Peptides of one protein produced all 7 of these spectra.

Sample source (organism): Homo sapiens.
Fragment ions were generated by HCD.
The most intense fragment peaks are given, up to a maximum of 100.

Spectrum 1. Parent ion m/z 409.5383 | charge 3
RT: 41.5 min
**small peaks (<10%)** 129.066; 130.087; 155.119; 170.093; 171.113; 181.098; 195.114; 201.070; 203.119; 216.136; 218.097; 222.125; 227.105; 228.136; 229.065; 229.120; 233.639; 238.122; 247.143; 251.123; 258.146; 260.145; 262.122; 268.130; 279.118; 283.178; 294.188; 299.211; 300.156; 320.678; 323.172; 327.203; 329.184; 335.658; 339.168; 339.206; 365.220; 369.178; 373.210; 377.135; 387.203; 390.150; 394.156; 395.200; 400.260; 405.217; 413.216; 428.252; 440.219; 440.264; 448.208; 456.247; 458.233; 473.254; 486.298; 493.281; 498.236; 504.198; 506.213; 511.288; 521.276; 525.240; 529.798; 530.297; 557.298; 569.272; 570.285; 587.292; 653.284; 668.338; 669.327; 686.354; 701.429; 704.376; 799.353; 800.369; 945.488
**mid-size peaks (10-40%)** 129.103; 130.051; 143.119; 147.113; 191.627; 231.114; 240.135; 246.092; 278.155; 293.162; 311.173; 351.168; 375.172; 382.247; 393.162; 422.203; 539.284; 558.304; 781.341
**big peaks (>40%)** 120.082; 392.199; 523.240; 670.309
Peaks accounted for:
mz,ion
147.113,y1
278.155,y2
392.199,y3
523.240,y4
262.122,y4 2+
670.309,y5
335.658,y5 2+
799.353,y6
258.146,b2
329.184,b3
428.252,b4
557.298,b5
129.103,y1-H2O
130.087,y1-NH3
260.145,y2-H2O
375.172,y3-NH3
506.213,y4-NH3
653.284,y5-NH3
781.341,y6-H2O
240.135,b2-H2O
311.173,b3-H2O
539.284,b5-H2O
686.354,b6-H2O
400.260,a4
143.119,int. AV-CO
171.113,int. AV
218.097,int. MN-CO
229.120,int. VE
246.092,int. MN
251.123,int. FM-CO
279.118,int. FM
299.211,int. KAV
300.156,int. AVE
377.135,int. MNM
393.162,int. FMN
120.082,Imm-F
Top hit: Q(+0.98)KAVEFMNMK [99%]

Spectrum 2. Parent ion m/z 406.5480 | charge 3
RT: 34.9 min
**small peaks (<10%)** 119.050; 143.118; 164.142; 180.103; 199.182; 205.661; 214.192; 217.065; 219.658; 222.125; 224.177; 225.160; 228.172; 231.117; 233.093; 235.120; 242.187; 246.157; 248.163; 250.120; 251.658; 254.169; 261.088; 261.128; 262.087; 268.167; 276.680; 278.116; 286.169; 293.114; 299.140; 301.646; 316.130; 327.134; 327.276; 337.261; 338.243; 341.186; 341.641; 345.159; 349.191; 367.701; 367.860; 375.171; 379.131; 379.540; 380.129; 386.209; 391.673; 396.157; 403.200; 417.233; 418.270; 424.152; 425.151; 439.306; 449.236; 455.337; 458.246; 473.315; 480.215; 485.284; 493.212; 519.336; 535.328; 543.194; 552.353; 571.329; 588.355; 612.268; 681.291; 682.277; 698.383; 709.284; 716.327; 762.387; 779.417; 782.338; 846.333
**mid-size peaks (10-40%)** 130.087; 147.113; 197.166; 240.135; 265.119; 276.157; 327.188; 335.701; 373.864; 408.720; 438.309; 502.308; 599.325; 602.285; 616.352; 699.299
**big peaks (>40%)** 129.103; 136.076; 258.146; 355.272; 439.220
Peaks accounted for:
mz,ion
147.113,y1
276.157,y2
439.220,y3
602.285,y4
301.646,y4 2+
716.327,y5
242.187,b2
355.272,b3
502.308,b4
251.658,b4 2+
616.352,b5
779.417,b6
129.103,y1-H2O
130.087,y1-NH3
258.146,y2-H2O
699.299,y5-NH3
846.333,y6-NH3
480.215,y7-NH3 2+
224.177,b2-H2O
225.160,b2-NH3
337.261,b3-H2O
338.243,b3-NH3
438.309,b4-CH4SO
485.284,b4-NH3
552.353,b5-CH4SO
599.325,b5-NH3
762.387,b6-NH3
214.192,a2
327.276,a3
588.355,a5
250.120,int. NY-CO
261.128,int. IM(+15.99)
262.087,int. M(+15.99)N
265.119,int. YE-CO
278.116,int. NY
293.114,int. YE
299.140,int. YY-CO
327.134,int. YY
375.171,int. IM(+15.99)N
425.151,int. M(+15.99)NY
136.076,Imm-Y
Top hit: KIIM(+15.99)NYYEK [99%]

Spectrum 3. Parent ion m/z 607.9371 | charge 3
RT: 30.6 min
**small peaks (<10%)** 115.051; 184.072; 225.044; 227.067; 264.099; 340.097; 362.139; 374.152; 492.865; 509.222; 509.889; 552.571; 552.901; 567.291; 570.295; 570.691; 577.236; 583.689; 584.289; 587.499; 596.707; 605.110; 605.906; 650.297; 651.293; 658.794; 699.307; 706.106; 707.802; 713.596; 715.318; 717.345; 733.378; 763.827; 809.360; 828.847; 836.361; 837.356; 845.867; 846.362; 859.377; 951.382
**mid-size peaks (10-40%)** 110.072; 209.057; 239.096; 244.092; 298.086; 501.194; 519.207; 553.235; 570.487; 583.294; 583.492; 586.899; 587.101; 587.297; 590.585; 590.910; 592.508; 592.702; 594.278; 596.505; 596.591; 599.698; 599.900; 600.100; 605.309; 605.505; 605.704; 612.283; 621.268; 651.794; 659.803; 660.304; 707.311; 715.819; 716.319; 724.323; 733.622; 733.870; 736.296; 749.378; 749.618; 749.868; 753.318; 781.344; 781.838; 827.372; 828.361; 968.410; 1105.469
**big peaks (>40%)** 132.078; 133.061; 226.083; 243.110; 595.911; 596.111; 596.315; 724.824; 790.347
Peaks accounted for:
mz,ion
133.061,y1
519.207,y4
753.318,y6
968.410,y8
1105.469,y9
553.235,y9 2+
660.304,y11 2+
724.824,y12 2+
790.347,y13 2+
243.110,b2
374.152,b3
716.319,b12 2+
115.051,y1-H2O
244.092,y2-H2O
501.194,y4-H2O
736.296,y6-NH3
951.382,y8-NH3
651.293,y11-H2O 2+
651.794,y11-NH3 2+
715.819,y12-H2O 2+
781.344,y13-H2O 2+
781.838,y13-NH3 2+
845.867,y14-NH3 2+
226.083,b2-NH3
837.356,b7-NH3
362.139,int. MET
621.268,int. PHQEE
110.072,Imm-H
846.362,y14-NH3 2+ M+1
Top hit: NQMETLHSQPHQEEN [99%]

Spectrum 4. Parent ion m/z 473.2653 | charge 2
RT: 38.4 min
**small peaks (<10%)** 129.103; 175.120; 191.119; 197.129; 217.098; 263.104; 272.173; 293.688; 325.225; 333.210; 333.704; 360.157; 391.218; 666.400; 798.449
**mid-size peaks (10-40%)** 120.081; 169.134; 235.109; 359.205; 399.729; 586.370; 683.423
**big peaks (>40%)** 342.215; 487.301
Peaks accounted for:
mz,ion
175.120,y1
272.173,y2
359.205,y3
487.301,y4
586.370,y5
293.688,y5 2+
683.423,y6
342.215,y6 2+
798.449,y7
399.729,y7 2+
263.104,b2
360.157,b3
666.400,y6-NH3
333.210,y6-H2O 2+
333.704,y6-NH3 2+
391.218,y7-NH3 2+
235.109,a2
169.134,int. PV-CO
197.129,int. PV
325.225,int. PVK
120.081,Imm-F
Top hit: FDPVKSPR [99%]

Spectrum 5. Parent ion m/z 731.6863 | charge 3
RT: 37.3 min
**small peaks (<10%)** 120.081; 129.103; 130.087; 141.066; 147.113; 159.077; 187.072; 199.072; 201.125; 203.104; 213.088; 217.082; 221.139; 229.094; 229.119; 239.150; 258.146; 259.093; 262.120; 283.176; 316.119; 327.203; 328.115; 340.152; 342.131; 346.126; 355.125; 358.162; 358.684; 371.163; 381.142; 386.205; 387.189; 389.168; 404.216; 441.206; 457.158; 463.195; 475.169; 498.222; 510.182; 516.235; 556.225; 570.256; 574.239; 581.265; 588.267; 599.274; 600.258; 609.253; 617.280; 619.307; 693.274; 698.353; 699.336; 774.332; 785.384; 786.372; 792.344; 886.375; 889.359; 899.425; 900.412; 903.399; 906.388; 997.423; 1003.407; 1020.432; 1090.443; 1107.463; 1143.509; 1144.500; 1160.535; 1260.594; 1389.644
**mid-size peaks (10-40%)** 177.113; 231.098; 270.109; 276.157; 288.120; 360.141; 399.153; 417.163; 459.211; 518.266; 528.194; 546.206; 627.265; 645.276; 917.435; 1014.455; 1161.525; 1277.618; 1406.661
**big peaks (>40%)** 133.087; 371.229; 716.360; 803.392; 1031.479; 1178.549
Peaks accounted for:
mz,ion
147.113,y1
276.157,y2
404.216,y3
619.307,y5
716.360,y6
358.684,y6 2+
803.392,y7
917.435,y8
1031.479,y9
1178.549,y10
1277.618,y11
1406.661,y12
129.103,y1-H2O
130.087,y1-NH3
258.146,y2-H2O
386.205,y3-H2O
387.189,y3-NH3
698.353,y6-H2O
699.336,y6-NH3
785.384,y7-H2O
786.372,y7-NH3
900.412,y8-NH3
1014.455,y9-NH3
1160.535,y10-H2O
1161.525,y10-NH3
581.265,y10-NH3 2+
1260.594,y11-NH3
1389.644,y12-NH3
903.399,y16-NH3 2+
159.077,int. AD-CO
187.072,int. AD
199.072,int. DT-H2O
201.125,int. EV-CO
203.104,int. TE-CO
213.088,int. TE-H2O
217.082,int. DT
229.094,int. NN
229.119,int. EV
231.098,int. TE
259.093,int. EE
262.120,int. FN
270.109,int. ADT-H2O
288.120,int. ADT
328.115,int. DTE-H2O
340.152,int. EEV-H2O
342.131,int. TEE-H2O
346.126,int. DTE
358.162,int. EEV
360.141,int. TEE
417.163,int. ADTE
459.211,int. TEEV
463.195,int. FNNS
475.169,int. DTEE
570.256,int. PTNQE
120.081,Imm-F
Top hit: KNKADTEEVFNNSPTNQEK [99%]

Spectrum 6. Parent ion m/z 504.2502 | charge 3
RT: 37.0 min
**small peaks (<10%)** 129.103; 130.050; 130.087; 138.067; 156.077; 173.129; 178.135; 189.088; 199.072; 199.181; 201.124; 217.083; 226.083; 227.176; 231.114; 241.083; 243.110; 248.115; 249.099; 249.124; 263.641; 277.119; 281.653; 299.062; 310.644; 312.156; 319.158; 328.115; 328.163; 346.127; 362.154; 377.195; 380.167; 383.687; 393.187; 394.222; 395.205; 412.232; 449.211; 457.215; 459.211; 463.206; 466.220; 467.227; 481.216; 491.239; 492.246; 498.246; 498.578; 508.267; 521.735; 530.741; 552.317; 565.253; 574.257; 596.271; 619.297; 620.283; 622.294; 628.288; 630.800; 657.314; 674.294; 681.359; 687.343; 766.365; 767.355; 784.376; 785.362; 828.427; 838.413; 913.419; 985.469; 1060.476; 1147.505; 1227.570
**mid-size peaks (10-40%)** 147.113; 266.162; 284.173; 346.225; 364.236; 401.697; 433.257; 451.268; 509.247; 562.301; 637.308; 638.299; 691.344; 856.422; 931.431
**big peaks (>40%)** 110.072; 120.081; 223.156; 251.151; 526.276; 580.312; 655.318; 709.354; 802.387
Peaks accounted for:
mz,ion
147.113,y1
284.173,y2
412.232,y3
526.276,y4
263.641,y4 2+
655.318,y5
328.163,y5 2+
802.387,y6
401.697,y6 2+
931.431,y7
466.220,y7 2+
1060.476,y8
530.741,y8 2+
1147.505,y9
574.257,y9 2+
630.800,y10 2+
687.343,y11 2+
251.151,b2
364.236,b3
451.268,b4
580.312,b5
709.354,b6
856.422,b7
985.469,b8
1227.570,b10
129.103,y1-H2O
130.087,y1-NH3
266.162,y2-H2O
394.222,y3-H2O
395.205,y3-NH3
508.267,y4-H2O
509.247,y4-NH3
637.308,y5-H2O
319.158,y5-H2O 2+
784.376,y6-H2O
785.362,y6-NH3
393.187,y6-NH3 2+
913.419,y7-H2O
457.215,y7-H2O 2+
521.735,y8-H2O 2+
565.253,y9-H2O 2+
346.225,b3-H2O
433.257,b4-H2O
562.301,b5-H2O
281.653,b5-H2O 2+
691.344,b6-H2O
838.413,b7-H2O
223.156,a2
552.317,a5
681.359,a6
828.427,a7
498.246,p-H2O 3+
498.578,p-NH3 3+
173.129,int. LS-CO
189.088,int. SE-CO
199.072,int. SE-H2O
199.181,int. LL-CO
201.124,int. LS
217.083,int. SE
227.176,int. LL
243.110,int. NQ
249.124,int. EF-CO
277.119,int. EF
328.115,int. SEE-H2O
346.127,int. SEE
380.167,int. NQH
459.211,int. LSEE
110.072,Imm-H
120.081,Imm-F
Top hit: HLLSEEFENQHK [99%]

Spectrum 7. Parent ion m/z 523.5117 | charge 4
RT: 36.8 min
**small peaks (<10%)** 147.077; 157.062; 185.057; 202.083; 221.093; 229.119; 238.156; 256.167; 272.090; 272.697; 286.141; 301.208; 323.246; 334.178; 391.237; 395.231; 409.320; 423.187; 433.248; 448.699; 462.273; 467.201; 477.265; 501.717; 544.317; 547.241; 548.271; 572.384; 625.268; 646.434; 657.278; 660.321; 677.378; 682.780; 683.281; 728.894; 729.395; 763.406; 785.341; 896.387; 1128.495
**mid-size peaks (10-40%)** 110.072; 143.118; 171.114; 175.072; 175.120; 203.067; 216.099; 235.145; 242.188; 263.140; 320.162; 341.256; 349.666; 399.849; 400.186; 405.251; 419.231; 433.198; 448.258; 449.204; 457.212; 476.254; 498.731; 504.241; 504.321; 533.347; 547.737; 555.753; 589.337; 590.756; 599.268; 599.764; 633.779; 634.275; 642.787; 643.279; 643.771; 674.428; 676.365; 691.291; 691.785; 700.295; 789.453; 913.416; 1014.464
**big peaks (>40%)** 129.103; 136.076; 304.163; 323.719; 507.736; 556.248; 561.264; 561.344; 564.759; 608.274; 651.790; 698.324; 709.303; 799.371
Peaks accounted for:
mz,ion
175.120,y1
304.163,y2
504.241,y4
561.264,y5
698.324,y6
349.666,y6 2+
799.371,y7
400.186,y7 2+
913.416,y8
457.212,y8 2+
1014.464,y9
507.736,y9 2+
564.759,y10 2+
608.274,y11 2+
651.790,y12 2+
709.303,y13 2+
242.188,b2
341.256,b3
504.321,b4
561.344,b5
674.428,b6
789.453,b7
395.231,b7 2+
896.387,y8-NH3
448.699,y8-NH3 2+
498.731,y9-H2O 2+
555.753,y10-H2O 2+
556.248,y10-NH3 2+
599.268,y11-H2O 2+
599.764,y11-NH3 2+
642.787,y12-H2O 2+
643.279,y12-NH3 2+
700.295,y13-H2O 2+
323.246,b3-H2O
544.317,b5-NH3
533.347,a5
646.434,a6
143.118,int. GI-CO
147.077,int. SS-CO
157.062,int. SS-H2O
171.114,int. GI
175.072,int. SS
185.057,int. DS-H2O
202.083,int. SN
203.067,int. DS
216.099,int. NT
221.093,int. YG
229.119,int. ID
235.145,int. VY-CO
263.140,int. VY
286.141,int. GID
320.162,int. VYG
334.178,int. YGI
391.237,int. KVY
433.248,int. VYGI
448.258,int. KVYG
449.204,int. YGID
110.072,Imm-H
136.076,Imm-Y
Top hit: LKVYGIDSSNTNTHGAEER [99%]

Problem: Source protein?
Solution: Probable methyltransferase-like protein 25 (METTL25, Q8N6Q8).

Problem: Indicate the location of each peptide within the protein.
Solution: QKAVEFMNMK (145-154), LKVYGIDSSNTNTHGAEER (198-216), KNKADTEEVFNNSPTNQEK (253-271), NQMETLHSQPHQEEN (291-305), HLLSEEFENQHK (415-426), KIIMNYYEK (528-536), FDPVKSPR (585-592).

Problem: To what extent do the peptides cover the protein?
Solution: 92/603 residues (15%).